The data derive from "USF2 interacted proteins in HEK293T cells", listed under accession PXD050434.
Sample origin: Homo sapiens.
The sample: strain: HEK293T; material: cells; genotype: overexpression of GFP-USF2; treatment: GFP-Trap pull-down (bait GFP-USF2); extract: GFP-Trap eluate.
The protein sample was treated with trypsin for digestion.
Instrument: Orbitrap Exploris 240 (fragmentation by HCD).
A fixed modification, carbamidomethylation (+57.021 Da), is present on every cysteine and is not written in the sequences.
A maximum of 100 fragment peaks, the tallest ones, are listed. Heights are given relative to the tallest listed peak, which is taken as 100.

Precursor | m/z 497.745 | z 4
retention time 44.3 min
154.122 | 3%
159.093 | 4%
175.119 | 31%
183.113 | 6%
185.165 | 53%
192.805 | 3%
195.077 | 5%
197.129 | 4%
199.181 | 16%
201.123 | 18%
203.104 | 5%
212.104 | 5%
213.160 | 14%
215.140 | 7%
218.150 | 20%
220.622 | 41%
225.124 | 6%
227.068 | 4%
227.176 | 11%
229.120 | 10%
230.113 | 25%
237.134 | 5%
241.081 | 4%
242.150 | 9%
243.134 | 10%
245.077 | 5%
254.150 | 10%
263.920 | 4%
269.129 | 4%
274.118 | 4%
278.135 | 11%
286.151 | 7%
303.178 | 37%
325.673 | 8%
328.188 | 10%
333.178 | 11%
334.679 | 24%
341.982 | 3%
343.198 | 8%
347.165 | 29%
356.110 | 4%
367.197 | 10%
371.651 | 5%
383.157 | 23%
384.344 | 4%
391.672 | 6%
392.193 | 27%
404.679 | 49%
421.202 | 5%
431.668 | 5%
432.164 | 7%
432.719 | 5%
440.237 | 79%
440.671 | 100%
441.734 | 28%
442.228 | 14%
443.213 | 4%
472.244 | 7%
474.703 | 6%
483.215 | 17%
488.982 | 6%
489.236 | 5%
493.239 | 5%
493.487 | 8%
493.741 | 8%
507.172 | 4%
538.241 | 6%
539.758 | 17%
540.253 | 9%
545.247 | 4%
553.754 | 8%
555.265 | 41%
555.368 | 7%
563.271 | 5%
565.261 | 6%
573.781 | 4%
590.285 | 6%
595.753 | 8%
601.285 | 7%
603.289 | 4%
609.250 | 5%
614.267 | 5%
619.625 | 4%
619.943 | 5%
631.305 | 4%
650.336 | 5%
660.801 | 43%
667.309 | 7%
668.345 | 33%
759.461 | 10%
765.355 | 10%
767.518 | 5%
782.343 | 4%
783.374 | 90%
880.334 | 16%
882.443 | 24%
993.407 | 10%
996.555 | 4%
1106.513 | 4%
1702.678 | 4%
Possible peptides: {"LQQELDDLLVDLDHQR + a potassium ion in place of a proton (+37.956 Da) (site open)": "90%"}
From protein: Myosin-9 (MYH9, P35579)
Protein's organism: Homo sapiens
Observed mass: 1986.951 Da
Identified fragments: [(175.12, "y1"), (303.18, "y2"), (440.24, "y3"), (220.62, "y3^2+"), (555.27, "y4"), (278.14, "y4^2+"), (668.35, "y5"), (334.68, "y5^2+"), (783.37, "y6"), (392.19, "y6^2+"), (882.44, "y7"), (631.31, "y10^2+"), (421.20, "y10^3+"), (540.25, "y13^3+"), (242.15, "b2"), (1106.51, "b9"), (286.15, "y2-NH3"), (538.24, "y4-NH3"), (269.13, "y4-H2O^2+"), (650.34, "y5-H2O"), (325.67, "y5-H2O^2+"), (432.72, "y7-H2O^2+"), (225.12, "b2-NH3"), (493.24, "p-H2O^4+"), (493.49, "p-NH3^4+"), (185.17, "internal LV-CO"), (199.18, "internal LL-CO"), (201.12, "internal LD-CO"), (213.16, "internal LV"), (215.14, "internal EL-CO"), (227.18, "internal LL"), (229.12, "internal LD"), (243.13, "internal EL"), (328.19, "internal LVD"), (443.21, "internal VDLD"), (493.74, "p-NH3^4+ isotope")]